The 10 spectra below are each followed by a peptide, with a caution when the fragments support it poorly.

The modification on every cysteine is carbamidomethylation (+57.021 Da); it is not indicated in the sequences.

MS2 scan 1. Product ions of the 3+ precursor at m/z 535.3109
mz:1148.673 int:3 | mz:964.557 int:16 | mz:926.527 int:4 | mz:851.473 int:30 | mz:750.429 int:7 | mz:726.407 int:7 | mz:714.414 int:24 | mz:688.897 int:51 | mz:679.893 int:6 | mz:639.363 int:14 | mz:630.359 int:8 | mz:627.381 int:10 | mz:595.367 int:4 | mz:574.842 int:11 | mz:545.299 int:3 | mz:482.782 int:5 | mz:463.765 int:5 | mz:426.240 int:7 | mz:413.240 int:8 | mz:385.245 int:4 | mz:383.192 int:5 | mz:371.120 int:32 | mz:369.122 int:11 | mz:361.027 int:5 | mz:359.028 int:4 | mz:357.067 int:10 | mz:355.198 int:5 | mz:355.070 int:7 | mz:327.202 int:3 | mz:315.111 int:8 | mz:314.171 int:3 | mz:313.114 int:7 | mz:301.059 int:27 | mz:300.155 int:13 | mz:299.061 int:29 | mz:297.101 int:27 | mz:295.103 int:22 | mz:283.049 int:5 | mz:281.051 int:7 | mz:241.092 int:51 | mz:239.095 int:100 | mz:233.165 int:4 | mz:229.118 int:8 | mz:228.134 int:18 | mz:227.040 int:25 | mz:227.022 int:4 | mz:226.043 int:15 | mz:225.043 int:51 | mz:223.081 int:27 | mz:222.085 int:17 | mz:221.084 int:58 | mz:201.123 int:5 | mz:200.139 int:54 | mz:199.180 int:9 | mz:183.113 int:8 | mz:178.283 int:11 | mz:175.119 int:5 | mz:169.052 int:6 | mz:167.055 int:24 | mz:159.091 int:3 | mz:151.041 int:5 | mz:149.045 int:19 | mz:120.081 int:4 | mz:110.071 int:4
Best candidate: NIVEAIIHSPELIR (prob. 99%)
What each peak is: 110.071 = imm H, 175.119 = y1, 200.139 = a2, 228.134 = b2, 300.155 = int VEA, 314.171 = int EAI, 327.202 = b3, 413.240 = int IVEA, 426.240 = y7 2+, 482.782 = y8 2+, 574.842 = y10 2+, 627.381 = y5, 630.359 = y11-H2O 2+, 639.363 = y11 2+, 679.893 = y12-H2O 2+, 688.897 = y12 2+, 714.414 = y6, 851.473 = y7, 964.557 = y8, 1148.673 = y10

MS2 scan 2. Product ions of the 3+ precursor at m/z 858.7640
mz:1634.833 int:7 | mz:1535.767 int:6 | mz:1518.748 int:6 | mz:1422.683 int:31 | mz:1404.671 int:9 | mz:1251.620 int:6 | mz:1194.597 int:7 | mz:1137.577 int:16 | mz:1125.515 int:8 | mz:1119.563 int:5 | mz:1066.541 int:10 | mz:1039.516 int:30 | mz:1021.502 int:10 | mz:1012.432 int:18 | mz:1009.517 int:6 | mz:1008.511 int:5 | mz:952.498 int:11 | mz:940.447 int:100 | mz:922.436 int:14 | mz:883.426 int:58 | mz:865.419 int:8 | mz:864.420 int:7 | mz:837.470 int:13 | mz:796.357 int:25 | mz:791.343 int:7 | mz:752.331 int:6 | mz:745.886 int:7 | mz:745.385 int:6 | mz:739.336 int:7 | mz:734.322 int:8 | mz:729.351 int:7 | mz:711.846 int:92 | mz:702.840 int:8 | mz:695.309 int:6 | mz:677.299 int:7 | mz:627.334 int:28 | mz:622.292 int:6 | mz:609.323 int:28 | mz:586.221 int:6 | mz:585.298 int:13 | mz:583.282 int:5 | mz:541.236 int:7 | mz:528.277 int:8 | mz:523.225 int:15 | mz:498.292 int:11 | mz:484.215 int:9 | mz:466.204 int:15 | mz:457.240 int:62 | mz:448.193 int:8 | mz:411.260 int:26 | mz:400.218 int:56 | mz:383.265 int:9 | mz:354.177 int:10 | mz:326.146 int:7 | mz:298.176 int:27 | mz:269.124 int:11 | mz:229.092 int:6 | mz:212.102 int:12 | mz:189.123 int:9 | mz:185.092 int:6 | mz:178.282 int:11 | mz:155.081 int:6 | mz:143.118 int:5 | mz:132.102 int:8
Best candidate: unassigned

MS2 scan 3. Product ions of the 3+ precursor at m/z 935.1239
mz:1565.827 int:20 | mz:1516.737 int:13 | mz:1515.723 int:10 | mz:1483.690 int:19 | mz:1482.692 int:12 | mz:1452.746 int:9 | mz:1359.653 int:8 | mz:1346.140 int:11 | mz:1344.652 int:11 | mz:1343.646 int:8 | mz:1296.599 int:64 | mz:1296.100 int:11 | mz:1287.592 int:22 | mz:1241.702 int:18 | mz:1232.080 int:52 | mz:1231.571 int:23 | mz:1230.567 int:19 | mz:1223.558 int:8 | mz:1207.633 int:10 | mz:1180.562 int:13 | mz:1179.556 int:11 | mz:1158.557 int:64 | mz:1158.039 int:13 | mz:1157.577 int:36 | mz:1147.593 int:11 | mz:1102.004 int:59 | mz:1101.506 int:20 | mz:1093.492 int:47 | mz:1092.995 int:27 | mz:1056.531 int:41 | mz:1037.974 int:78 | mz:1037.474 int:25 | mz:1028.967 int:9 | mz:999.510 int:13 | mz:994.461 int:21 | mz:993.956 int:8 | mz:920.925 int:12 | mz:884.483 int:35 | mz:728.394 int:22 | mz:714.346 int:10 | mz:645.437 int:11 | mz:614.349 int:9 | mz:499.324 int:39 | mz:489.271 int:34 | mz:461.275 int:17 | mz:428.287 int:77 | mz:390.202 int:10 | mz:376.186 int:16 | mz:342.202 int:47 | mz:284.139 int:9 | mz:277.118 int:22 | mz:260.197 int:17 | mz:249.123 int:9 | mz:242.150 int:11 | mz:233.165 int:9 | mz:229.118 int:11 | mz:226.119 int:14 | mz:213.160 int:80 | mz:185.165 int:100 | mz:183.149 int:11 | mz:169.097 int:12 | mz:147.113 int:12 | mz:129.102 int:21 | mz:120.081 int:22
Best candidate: IVEFLQSFDEITAMTGDGVNDAPALK with a sodium ion in place of a proton (+21.982 Da) (unlocalised) (prob. 90%)
What each peak is: 120.081 = imm F, 129.102 = y1-H2O, 147.113 = y1, 169.097 = int AP, 185.165 = a2, 213.160 = b2, 229.118 = int VE, 242.150 = int LQ, 249.123 = int EF-CO, 260.197 = y2, 277.118 = int EF, 342.202 = b3, 376.186 = int VEF, 390.202 = int EFL, 428.287 = y4, 461.275 = a4, 489.271 = b4, 499.324 = y5, 614.349 = y6, 728.394 = y7, 884.483 = y9, 993.956 = y19 2+, 999.510 = y10, 1028.967 = y20-NH3 2+, 1037.474 = y20 2+, 1056.531 = y11, 1092.995 = y21-NH3 2+, 1093.492 = y21-NH3 2+ M+1, 1101.506 = y21 2+, 1157.577 = y12, 1158.039 = y22 2+, 1230.567 = b10, 1231.571 = y23 2+, 1232.080 = y23 2+ M+1, 1287.592 = y24-NH3 2+, 1296.100 = y24 2+, 1343.646 = b11, 1344.652 = b11 M+1, 1359.653 = y14, 1515.723 = b13, 1516.737 = b13 M+1

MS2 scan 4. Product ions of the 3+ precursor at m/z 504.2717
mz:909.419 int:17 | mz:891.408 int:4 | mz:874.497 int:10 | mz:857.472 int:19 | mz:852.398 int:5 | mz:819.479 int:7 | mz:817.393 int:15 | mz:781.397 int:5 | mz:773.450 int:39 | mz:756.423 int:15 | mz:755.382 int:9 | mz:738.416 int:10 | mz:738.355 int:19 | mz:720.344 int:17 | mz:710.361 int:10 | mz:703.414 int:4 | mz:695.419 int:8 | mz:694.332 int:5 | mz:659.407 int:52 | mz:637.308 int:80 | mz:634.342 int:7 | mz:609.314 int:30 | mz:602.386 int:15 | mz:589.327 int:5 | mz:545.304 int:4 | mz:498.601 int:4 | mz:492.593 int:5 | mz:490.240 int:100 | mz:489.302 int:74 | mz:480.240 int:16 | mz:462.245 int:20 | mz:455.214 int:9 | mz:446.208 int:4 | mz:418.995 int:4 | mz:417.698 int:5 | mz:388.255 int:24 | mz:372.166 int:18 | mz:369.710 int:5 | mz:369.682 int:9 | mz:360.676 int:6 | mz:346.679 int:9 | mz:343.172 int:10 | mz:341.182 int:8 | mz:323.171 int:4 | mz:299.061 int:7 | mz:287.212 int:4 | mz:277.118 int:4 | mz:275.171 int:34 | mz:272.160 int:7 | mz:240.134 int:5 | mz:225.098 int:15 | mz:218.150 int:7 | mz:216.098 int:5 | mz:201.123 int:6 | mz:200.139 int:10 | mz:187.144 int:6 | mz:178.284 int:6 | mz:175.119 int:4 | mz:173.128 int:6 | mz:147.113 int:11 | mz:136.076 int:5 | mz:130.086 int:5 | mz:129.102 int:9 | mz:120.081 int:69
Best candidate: REGFFTNGLTLGAK (prob. 99%)
What each peak is: 120.081 = imm F, 129.102 = y1-H2O, 130.086 = y1-NH3, 147.113 = y1, 200.139 = y2-H2O, 201.123 = y2-NH3, 216.098 = int TN, 218.150 = y2, 272.160 = int GLT, 275.171 = y3, 343.172 = b3, 360.676 = b6-H2O 2+, 369.682 = b6 2+, 388.255 = y4, 417.698 = b7-H2O 2+, 446.208 = b8-H2O 2+, 455.214 = b8 2+, 462.245 = a4, 489.302 = y5, 490.240 = b4, 498.601 = parent-NH3 3+, 602.386 = y6, 609.314 = a5, 637.308 = b5, 659.407 = y7, 710.361 = a6, 720.344 = b6-H2O, 738.355 = b6, 756.423 = y8-NH3, 773.450 = y8, 852.398 = b7, 857.472 = y9-NH3, 874.497 = y9, 891.408 = b8-H2O, 909.419 = b8

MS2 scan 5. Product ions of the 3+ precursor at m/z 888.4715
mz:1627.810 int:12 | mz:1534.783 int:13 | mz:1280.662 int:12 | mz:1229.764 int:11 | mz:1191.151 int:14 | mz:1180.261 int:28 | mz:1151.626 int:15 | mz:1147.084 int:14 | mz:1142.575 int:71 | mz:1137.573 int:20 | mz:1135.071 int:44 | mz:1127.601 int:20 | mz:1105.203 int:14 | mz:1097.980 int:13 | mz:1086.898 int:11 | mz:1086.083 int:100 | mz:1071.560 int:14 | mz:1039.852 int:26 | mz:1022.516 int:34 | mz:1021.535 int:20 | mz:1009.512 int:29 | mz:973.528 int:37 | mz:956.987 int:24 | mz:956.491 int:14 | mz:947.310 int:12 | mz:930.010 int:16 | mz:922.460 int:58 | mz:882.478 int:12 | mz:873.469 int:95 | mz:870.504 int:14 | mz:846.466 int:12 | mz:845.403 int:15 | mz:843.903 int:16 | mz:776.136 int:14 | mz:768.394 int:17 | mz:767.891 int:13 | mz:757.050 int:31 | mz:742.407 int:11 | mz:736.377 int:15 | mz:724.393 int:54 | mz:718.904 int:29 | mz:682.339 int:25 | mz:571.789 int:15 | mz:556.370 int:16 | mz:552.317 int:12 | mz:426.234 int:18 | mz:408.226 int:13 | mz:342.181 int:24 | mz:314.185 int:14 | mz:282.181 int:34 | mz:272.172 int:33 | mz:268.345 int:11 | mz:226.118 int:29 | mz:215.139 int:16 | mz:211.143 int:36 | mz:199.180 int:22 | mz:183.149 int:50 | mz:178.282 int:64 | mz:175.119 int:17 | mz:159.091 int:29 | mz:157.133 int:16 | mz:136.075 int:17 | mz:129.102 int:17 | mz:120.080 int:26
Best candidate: ALPLPQSLPPDFRLEPTAPALS[+79.9663]PR (prob. 45%); alternatively ALPLPQSLPPDFRLEPT[+79.9663]APALSPR (prob. 40%)
Positional isomers that this scan does not fully resolve.
What each peak is under the best match: 120.080 = imm F, 157.133 = a2, 175.119 = y1, 272.172 = y2, 282.181 = b3, 426.234 = int LPQS, 718.904 = y13-H3PO4 2+, 767.891 = y13 2+, 768.394 = y13 2+ M+1, 873.469 = y16-H3PO4 2+, 922.460 = y16 2+, 930.010 = y17-H3PO4 2+, 973.528 = y18-H3PO4 2+, 1022.516 = y18 2+, 1086.083 = y20-H3PO4 2+, 1135.071 = y20 2+, 1191.151 = y22-H3PO4 2+, 1534.783 = y13

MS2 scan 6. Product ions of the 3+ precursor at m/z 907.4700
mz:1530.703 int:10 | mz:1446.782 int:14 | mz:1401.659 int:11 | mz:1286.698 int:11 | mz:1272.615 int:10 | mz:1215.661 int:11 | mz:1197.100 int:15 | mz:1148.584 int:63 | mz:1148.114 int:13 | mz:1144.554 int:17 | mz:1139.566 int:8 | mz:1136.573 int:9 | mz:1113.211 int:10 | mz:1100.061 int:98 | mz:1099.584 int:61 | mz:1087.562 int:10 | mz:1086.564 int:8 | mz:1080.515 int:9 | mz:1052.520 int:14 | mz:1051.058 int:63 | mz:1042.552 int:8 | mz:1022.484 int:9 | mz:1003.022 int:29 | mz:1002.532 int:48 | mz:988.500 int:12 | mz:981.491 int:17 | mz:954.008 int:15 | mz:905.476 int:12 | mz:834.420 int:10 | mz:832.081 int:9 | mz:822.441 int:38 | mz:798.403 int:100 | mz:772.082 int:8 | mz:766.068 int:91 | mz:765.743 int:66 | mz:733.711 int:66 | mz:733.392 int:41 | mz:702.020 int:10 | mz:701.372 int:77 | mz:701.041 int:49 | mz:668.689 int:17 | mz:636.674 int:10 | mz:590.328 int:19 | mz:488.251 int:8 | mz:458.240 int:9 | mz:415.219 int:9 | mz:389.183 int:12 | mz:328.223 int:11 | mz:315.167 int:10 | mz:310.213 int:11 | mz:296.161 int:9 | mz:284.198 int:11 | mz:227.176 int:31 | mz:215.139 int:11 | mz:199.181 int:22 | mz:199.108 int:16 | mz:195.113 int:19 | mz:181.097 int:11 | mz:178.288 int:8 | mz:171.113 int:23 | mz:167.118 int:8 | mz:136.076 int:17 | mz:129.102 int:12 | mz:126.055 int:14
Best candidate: LITPPPPPPS[+79.9663]PERVGISSIDISQSR (prob. 75%); alternatively LITPPPPPPSPERVGIS[+79.9663]SIDISQSR (prob. 5%); alternatively LITPPPPPPSPERVGISS[+79.9663]IDISQSR (prob. 5%)
Positional isomers that this scan does not fully resolve.
What each peak is under the best match: 199.181 = a2, 227.176 = b2, 296.161 = int TPP, 310.213 = b3-H2O, 328.223 = b3, 590.328 = y5, 798.403 = y22 3+, 822.441 = y15 2+, 832.081 = y23 3+, 905.476 = y8, 954.008 = y18-H3PO4 2+, 1002.532 = y19-H3PO4 2+, 1051.058 = y20-H3PO4 2+, 1087.562 = y10-H2O, 1099.584 = y21-H3PO4 2+, 1100.061 = y20 2+, 1139.566 = y21-H2O 2+, 1148.114 = y22-H3PO4 2+, 1148.584 = y21 2+, 1197.100 = y22 2+

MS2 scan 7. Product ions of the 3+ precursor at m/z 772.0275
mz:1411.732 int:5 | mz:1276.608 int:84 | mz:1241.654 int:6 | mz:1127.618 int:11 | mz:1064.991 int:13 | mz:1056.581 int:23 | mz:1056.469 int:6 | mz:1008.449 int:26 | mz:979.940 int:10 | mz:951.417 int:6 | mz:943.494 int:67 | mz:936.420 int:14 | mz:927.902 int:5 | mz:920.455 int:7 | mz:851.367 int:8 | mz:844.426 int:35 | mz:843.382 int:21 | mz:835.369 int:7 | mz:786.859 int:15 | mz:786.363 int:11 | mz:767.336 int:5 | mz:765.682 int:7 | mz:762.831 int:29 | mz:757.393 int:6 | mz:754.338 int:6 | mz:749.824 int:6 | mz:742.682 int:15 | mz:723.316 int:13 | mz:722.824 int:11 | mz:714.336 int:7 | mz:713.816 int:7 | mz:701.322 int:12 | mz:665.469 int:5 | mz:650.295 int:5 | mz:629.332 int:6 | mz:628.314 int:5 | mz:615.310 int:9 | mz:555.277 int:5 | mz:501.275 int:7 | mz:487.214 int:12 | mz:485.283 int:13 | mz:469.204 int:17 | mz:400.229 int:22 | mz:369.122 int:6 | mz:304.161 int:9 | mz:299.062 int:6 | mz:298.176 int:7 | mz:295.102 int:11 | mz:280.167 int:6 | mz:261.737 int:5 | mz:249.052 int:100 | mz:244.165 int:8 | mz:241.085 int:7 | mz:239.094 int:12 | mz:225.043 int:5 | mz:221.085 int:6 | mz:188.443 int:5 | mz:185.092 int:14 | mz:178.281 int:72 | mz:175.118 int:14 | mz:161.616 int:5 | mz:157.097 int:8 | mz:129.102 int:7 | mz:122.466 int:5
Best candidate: SPLGSWNGSGSGGGGGGGGGRPEGSPK via the M+1 peak (prob. 90%)
What each peak is: 129.102 = y1-H2O, 157.097 = a2, 185.092 = b2, 244.165 = y2, 280.167 = b3-H2O, 298.176 = b3, 628.314 = b6, 714.336 = y18 2+, 742.682 = y26 3+, 765.682 = parent-H2O 3+, 786.363 = y20 2+, 786.859 = y20 2+ M+1, 843.382 = y21 2+, 927.902 = y22-NH3 2+, 936.420 = y22 2+, 979.940 = y23 2+, 1008.449 = y24 2+, 1056.469 = y25-NH3 2+, 1064.991 = y25 2+

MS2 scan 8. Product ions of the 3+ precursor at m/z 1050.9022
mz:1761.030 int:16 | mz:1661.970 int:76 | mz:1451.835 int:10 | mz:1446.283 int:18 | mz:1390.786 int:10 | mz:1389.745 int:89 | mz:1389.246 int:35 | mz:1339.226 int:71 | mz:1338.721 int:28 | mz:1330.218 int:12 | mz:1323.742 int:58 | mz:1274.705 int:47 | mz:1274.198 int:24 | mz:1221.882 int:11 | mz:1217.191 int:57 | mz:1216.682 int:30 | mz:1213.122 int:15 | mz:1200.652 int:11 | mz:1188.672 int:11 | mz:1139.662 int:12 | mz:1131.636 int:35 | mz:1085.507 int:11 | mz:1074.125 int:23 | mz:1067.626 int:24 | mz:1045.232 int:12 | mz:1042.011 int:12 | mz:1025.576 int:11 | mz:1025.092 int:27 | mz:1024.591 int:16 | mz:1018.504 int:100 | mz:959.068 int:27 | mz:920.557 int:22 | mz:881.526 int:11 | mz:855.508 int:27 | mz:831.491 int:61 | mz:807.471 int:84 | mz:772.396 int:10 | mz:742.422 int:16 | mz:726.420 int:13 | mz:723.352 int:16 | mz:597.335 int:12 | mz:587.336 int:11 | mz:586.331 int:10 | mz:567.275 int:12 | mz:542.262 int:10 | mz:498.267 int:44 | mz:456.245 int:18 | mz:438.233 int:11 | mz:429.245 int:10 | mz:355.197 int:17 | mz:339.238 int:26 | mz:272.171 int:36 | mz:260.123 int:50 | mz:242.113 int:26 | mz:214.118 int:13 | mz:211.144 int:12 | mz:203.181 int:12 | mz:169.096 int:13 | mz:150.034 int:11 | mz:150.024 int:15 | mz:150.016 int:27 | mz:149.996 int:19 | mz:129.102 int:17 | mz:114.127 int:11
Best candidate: TGTLTEDGLDVMGVVPLKGQAFLPLVPEPR via the M+1 peak (prob. 99%)
What each peak is: 211.144 = int PL, 242.113 = b3-H2O, 260.123 = b3, 272.171 = y2, 339.238 = int PLK, 355.197 = b4-H2O, 429.245 = int AFLP, 456.245 = b5-H2O, 498.267 = y4, 597.335 = y5, 726.420 = y13 2+, 807.471 = y7, 831.491 = y15 2+, 920.557 = y8, 959.068 = y18 2+, 1024.591 = y19 2+, 1025.092 = y19 2+ M+1, 1067.626 = y9, 1074.125 = y20 2+, 1131.636 = y21 2+, 1216.682 = y23 2+, 1217.191 = y23 2+ M+1, 1274.198 = y24 2+, 1274.705 = y24 2+ M+1, 1323.742 = y12, 1330.218 = y25-NH3 2+, 1338.721 = y25 2+, 1339.226 = y25 2+ M+1, 1389.246 = y26 2+, 1389.745 = y26 2+ M+1, 1451.835 = y13, 1661.970 = y15, 1761.030 = y16

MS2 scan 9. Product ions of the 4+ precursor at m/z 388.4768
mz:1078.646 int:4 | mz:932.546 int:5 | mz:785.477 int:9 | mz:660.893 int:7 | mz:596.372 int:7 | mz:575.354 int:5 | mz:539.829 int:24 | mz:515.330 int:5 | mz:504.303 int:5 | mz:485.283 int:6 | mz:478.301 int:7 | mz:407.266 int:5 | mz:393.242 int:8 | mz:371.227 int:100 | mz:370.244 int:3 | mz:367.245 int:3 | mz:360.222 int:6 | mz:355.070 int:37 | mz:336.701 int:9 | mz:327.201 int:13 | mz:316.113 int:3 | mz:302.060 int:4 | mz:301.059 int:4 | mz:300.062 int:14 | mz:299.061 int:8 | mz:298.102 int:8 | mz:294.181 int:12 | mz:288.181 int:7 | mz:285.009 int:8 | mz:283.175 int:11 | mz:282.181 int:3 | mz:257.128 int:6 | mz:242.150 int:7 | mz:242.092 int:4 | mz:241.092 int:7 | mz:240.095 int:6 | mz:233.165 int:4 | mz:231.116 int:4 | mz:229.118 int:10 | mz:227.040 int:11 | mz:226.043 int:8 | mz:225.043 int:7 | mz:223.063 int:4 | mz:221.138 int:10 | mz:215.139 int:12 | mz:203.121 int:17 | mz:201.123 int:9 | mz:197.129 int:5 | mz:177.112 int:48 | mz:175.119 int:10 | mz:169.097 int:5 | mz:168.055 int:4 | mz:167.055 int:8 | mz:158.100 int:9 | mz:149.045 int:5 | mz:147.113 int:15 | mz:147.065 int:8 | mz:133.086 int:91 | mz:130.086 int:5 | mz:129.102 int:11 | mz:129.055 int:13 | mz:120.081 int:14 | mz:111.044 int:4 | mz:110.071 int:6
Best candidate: MVELPLRHPALFK (prob. 99%)
What each peak is: 110.071 = imm H, 120.081 = imm F, 129.102 = y1-H2O, 130.086 = y1-NH3, 147.113 = y1, 203.121 = a2, 231.116 = b2, 288.181 = y5 2+, 294.181 = y2, 360.222 = y9 3+, 407.266 = y3, 478.301 = y4, 539.829 = y9 2+, 575.354 = y5, 596.372 = y10 2+, 660.893 = y11 2+, 1078.646 = y9

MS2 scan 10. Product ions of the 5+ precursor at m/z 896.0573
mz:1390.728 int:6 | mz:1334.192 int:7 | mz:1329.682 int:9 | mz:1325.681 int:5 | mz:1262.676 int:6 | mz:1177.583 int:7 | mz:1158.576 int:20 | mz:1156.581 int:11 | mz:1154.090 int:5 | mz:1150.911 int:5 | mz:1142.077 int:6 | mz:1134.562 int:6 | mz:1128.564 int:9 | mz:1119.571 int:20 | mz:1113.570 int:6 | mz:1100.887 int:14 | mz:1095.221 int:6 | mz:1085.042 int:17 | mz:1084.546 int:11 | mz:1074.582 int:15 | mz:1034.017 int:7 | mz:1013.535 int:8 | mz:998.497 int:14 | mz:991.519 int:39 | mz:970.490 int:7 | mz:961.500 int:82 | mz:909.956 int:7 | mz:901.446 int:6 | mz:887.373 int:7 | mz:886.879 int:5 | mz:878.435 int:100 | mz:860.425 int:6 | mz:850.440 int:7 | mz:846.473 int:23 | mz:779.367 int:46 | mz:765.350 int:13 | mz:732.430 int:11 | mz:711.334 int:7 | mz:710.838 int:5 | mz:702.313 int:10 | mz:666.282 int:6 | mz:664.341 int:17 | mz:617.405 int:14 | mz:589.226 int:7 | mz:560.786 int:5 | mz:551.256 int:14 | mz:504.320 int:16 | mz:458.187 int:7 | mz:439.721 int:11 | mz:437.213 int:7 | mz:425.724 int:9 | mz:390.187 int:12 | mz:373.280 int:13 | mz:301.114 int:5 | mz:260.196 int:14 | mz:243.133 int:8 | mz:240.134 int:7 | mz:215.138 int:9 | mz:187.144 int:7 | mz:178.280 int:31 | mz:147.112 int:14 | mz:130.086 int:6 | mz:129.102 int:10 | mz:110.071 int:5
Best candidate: LGEHNIDVLEGNEQ[+0.9840]FINAAKIITHPNFNGNTLDNDIMLIK (prob. 40%); alternatively LGEHNIDVLEGNEQFINAAKIITHPNFNGNTLDNDIMLIK via the M+1 peak (prob. 25%); alternatively LGEHNIDVLEGN[+0.9840]EQFINAAKIITHPNFNGNTLDNDIMLIK (prob. 25%); alternatively LGEHNIDVLEGNEQFIN[+0.9840]AAKIITHPNFNGNTLDNDIMLIK (prob. 5%)
What each peak is under the best match: 110.071 = imm H, 129.102 = y1-H2O, 130.086 = y1-NH3, 147.112 = y1, 187.144 = y3 2+, 215.138 = int IT, 243.133 = int LE, 260.196 = y2, 301.114 = int EGN, 373.280 = y3, 390.187 = b7 2+, 437.213 = b4, 439.721 = b8 2+, 458.187 = int LDND, 504.320 = y4, 551.256 = b5, 560.786 = b10 2+, 617.405 = y5, 664.341 = b6, 710.838 = b13 2+, 711.334 = b13 2+ M+1, 732.430 = y6, 779.367 = b7, 846.473 = y7, 850.440 = a8, 860.425 = b8-H2O, 878.435 = b8, 901.446 = y16-NH3 2+, 909.956 = y16 2+, 961.500 = y8, 991.519 = b9, 1074.582 = y9, 1119.571 = y30 3+, 1154.090 = b21 2+, 1177.583 = b11, 1325.681 = y24-NH3 2+, 1329.682 = b24 2+, 1334.192 = y24 2+, 1390.728 = y25 2+

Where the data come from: Source species: Homo sapiens. The proteins had been digested by trypsin. Instrument = Orbitrap Fusion Lumos; fragmentation = HCD.